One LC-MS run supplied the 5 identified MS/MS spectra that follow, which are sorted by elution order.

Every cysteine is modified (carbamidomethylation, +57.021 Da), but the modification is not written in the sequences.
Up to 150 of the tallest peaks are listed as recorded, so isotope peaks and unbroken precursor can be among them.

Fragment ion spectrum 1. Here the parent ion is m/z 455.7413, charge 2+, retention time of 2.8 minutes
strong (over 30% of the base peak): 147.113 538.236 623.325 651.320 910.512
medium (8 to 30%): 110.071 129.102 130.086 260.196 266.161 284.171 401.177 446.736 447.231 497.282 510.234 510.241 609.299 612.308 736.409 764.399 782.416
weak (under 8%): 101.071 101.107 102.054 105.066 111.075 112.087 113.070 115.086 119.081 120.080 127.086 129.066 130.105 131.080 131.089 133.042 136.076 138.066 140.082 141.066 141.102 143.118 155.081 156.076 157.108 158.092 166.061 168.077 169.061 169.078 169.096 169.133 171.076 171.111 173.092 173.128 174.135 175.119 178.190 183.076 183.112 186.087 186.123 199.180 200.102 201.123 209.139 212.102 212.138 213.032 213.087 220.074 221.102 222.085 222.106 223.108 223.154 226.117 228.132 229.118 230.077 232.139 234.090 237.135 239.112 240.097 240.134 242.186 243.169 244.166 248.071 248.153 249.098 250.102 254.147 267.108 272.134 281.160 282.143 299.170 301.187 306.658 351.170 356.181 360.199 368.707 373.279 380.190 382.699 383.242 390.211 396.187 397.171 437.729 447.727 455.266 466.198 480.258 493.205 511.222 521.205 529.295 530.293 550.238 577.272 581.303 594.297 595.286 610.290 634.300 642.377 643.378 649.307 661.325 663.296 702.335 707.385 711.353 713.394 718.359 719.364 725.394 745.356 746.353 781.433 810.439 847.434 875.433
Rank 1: QGLDNVHK
Conf.: 99%
Elemental formula: C38H63N13O13 | Mass error: +1.3 ppm | Share of listed intensity explained: 39% | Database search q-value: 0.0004
What each peak is: 147.11 = y1; 110.07 = imm. H; 129.10 = y1-H2O; 130.09 = y1-NH3; 284.17 = y2; 612.31 = y5; 764.40 = y7-H2O; 510.23 = b5-H2O; 782.42 = y7; 609.30 = b6-H2O; 447.23 = precursor-NH3++; 266.16 = y2-H2O; 446.74 = precursor-H2O++; 497.28 = y4; 725.39 = y6; 746.35 = b7-H2O; 595.29 = y5-NH3; 396.19 = b4-H2O; 168.08 = b2-H2O; 282.14 = b3-NH3; 101.07 = a1; 169.06 = b2-NH3; 383.24 = y3; 397.17 = b4-NH3; 480.26 = y4-NH3; 594.30 = y5-H2O; 186.09 = b2; 158.09 = a2; 281.16 = b3-H2O; 306.66 = y5++; 130.11 = y1-H2O isotope; 299.17 = b3; 101.11 = imm. K; 111.08 = imm. H isotope; 131.09 = y1-NH3 isotope; 707.39 = y6-H2O; 169.08 = b2-H2O isotope

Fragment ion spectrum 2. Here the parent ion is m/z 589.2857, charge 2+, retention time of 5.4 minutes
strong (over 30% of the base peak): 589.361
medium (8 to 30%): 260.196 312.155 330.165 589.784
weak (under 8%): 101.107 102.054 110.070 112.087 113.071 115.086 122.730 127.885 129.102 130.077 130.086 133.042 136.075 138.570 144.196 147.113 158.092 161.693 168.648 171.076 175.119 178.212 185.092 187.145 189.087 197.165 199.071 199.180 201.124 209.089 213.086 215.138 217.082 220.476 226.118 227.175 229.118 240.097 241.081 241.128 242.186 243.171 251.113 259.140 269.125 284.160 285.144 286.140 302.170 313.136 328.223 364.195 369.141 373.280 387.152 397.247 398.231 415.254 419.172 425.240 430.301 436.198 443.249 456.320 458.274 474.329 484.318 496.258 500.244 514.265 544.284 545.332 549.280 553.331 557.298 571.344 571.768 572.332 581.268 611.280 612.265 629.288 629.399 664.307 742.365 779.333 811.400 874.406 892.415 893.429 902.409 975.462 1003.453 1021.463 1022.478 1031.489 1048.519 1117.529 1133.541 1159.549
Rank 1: ERLDDLCTR
Conf.: 90%
Elemental formula: C46H80N16O18S | Mass error: +1.0 ppm | Share of listed intensity explained: 8% | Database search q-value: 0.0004
What each peak is: 1048.52 = y8; 549.28 = y4; 629.29 = b5; 664.31 = y5; 892.42 = y7; 779.33 = y6; 514.27 = b4; 175.12 = y1; 269.13 = b2-NH3; 742.37 = b6; 1031.49 = y8-NH3; 436.20 = y3; 902.41 = b7; 259.14 = y2-NH3; 419.17 = y3-NH3; 158.09 = y1-NH3; 133.04 = imm. C(cam); 611.28 = b5-H2O; 112.09 = imm. R-NH3; 102.05 = a1; 612.27 = b5-NH3; 874.41 = y7-H2O; 1003.45 = b8; 496.26 = b4-H2O

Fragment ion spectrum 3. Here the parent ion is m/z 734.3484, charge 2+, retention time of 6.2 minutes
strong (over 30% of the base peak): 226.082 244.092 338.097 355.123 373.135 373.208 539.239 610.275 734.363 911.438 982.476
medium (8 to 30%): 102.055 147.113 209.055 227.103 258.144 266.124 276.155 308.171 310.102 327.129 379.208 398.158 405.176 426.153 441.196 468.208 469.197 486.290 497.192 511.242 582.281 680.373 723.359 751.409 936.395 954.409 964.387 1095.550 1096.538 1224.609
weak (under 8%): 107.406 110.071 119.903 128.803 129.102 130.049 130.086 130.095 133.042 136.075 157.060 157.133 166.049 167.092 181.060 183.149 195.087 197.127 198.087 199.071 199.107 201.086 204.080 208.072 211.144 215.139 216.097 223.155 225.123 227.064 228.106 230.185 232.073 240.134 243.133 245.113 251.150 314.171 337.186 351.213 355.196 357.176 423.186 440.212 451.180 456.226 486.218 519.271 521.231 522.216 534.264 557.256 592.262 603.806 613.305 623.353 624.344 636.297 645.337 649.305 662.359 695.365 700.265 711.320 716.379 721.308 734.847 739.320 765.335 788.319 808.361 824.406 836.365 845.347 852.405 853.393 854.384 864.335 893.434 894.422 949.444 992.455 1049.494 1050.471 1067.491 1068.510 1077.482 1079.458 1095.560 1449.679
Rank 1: ENELACAGHLPEK
Conf.: 99%
Elemental formula: C61H98N18O22S | Mass error: -0.1 ppm | Share of listed intensity explained: 60% | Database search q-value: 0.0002
What each peak is: 373.21 = y3; 982.48 = y9; 911.44 = y8; 355.12 = b3-H2O; 373.14 = b3; 226.08 = b2-H2O; 244.09 = b2; 751.41 = y7; 486.29 = y4; 102.06 = a1; 680.37 = y6; 147.11 = y1; 468.21 = b4-H2O; 469.20 = b4-NH3; 426.15 = int(CAGH); 227.10 = int(PE); 964.39 = b9-H2O; 379.21 = int(AGHL); 1224.61 = y11; 276.16 = y2; 308.17 = int(GHL); 266.12 = int(AGH); 258.14 = y2-H2O; 129.10 = y1-H2O; 216.10 = a2; 1077.48 = b10-H2O; 199.11 = int(PE-CO); 355.20 = y3-H2O; 357.18 = int(NEL); 623.35 = y5; 130.09 = y1-NH3; 243.13 = int(EL); 1095.56 = y10; 456.23 = y8++; 110.07 = imm. H; 251.15 = int(HL); 486.22 = b4; 227.06 = b2-NH3; 195.09 = int(GH); 215.14 = int(EL-CO); 557.26 = b5; 133.04 = imm. C(cam); 662.36 = y6-H2O; 314.17 = int(ELA); 893.43 = y8-H2O; 232.07 = int(AC); 225.12 = int(EL-H2O); 211.14 = int(LP); 167.09 = int(GH-CO); 223.16 = int(HL-CO); 845.35 = b8; 788.32 = b7; 228.11 = int(PE) isotope; 700.27 = b6-NH3; 204.08 = int(AC-CO); 183.15 = int(LP-CO)

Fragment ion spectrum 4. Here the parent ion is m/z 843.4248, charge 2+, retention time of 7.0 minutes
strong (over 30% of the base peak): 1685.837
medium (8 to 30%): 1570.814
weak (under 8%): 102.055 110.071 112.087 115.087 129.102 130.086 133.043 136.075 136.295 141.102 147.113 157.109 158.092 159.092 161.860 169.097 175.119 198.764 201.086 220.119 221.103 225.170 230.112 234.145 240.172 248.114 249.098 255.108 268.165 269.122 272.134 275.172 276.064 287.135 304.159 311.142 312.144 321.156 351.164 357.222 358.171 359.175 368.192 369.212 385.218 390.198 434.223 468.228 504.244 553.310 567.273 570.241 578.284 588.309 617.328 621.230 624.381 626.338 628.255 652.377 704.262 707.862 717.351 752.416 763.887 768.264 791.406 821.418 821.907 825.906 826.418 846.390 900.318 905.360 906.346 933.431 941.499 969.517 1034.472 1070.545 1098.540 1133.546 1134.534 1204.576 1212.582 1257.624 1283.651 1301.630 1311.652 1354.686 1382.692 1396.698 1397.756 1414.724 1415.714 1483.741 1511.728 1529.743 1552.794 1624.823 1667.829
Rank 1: DRLPAVTSEEGGVAER
Conf.: 99%
Elemental formula: C69H116N22O27 | Mass error: -1.8 ppm | Share of listed intensity explained: 85% | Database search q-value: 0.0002
What each peak is: 1685.84 = precursor; 1570.81 = y15; 1301.63 = y13; 175.12 = y1; 255.11 = b2-NH3; 1034.47 = y10; 272.13 = b2; 588.31 = y6; 1098.54 = b10; 1414.72 = y14; 1511.73 = b15; 717.35 = y7; 1212.58 = b12; 1283.65 = a13; 1133.55 = y11; 933.43 = y9; 1204.58 = y12; 1552.79 = y15-H2O; 357.22 = a3; 1483.74 = a15; 385.22 = b3; 268.17 = int(PAV); 368.19 = b3-NH3; 1311.65 = b13; 1070.55 = a10; 358.17 = y3-NH3; 652.38 = b6; 158.09 = y1-NH3; 1382.69 = b14; 112.09 = imm. R-NH3; 846.39 = y8; 1354.69 = a14; 287.14 = y2-NH3; 1396.70 = y14-H2O; 707.86 = y14++; 567.27 = y11++; 553.31 = b5; 304.16 = y2; 157.11 = y1-H2O; 624.38 = a6; 369.21 = int(PAVT); 578.28 = b11++; 102.06 = imm. E

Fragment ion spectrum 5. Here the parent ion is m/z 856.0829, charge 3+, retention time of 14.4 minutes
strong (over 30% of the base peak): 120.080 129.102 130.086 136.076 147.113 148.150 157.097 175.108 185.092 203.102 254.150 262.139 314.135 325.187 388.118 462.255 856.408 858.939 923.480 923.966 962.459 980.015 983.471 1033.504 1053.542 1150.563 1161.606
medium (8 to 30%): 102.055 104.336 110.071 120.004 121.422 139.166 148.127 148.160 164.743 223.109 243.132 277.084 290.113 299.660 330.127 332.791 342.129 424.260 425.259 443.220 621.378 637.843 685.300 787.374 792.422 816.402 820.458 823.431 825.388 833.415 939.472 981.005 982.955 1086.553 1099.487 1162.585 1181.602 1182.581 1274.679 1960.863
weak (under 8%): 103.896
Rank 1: TTEEM[+15.9949]LEAELELKAEEELSIDK
Conf.: 99%
Elemental formula: C108H180N24O45S | Mass error: +0.5 ppm | Share of listed intensity explained: 50% | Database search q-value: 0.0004
What each peak is: 1033.50 = y9; 185.09 = b2-H2O; 129.10 = y1-H2O; 262.14 = y2; 130.09 = y1-NH3; 175.11 = a2; 1161.61 = y10; 203.10 = b2; 462.26 = y4; 980.02 = y17++; 1053.54 = y18++; 147.11 = y1; 962.46 = y8; 314.14 = b3-H2O; 923.48 = y16++; 858.94 = y15++; 243.13 = int(LE); 823.43 = y14++; 102.06 = imm. E; 1274.68 = y11; 816.40 = y7-NH3; 833.42 = y7; 1182.58 = y20++; 637.84 = y11++; 277.08 = int(EM[+15.9949]); 330.13 = int(EAE)

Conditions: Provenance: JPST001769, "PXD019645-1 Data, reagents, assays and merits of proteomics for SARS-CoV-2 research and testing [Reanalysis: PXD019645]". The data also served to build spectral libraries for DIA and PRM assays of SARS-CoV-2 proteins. Protease: trypsin. The instrument used was Orbitrap Fusion Lumos.